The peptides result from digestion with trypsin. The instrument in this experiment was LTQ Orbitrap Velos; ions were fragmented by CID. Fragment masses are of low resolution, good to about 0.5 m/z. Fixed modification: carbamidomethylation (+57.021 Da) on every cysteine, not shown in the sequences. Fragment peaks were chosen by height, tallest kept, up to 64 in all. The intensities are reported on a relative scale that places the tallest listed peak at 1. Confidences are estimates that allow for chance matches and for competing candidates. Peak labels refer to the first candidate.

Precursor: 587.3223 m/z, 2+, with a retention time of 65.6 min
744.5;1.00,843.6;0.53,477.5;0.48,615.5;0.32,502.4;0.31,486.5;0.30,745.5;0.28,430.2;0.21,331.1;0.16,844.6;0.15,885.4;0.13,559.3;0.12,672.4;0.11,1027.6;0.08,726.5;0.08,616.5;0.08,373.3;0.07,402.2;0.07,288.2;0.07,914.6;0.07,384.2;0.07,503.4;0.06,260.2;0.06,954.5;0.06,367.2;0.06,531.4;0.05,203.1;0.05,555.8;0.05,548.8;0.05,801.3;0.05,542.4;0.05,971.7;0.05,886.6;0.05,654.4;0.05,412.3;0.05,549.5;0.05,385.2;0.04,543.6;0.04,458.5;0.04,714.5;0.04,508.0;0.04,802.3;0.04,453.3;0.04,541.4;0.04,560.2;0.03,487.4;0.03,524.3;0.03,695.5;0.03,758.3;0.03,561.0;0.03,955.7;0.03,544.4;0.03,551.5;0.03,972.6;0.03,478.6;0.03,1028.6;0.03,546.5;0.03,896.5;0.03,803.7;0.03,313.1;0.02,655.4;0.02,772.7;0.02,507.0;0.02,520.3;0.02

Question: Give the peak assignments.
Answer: b2+ (203.1), y2+ (260.2), b3-H2O+ (313.1), b3+ (331.1), y3+ (373.3), a4+ (402.2), b4-H2O+ (412.3), b4+ (430.2), y8-H2O++ (477.5), y8++ (486.5), y4+ (502.4), y4+ isotope (503.4), b5+ (559.3), b5+ isotope (560.2), y5+ (615.5), y5+ isotope (616.5), b6-H2O+ (654.4), b6+ (672.4), y6-H2O+ (726.5), y6+ (744.5), y6+ isotope (745.5), y7+ (843.6), y7+ isotope (844.6), b8-H2O+ (896.5), b8+ (914.6), y8+ (971.7), y8+ isotope (972.6), b9+ (1027.6), b9+ isotope (1028.6)

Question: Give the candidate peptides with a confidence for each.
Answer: SDQVEIEIIK (confidence 99%)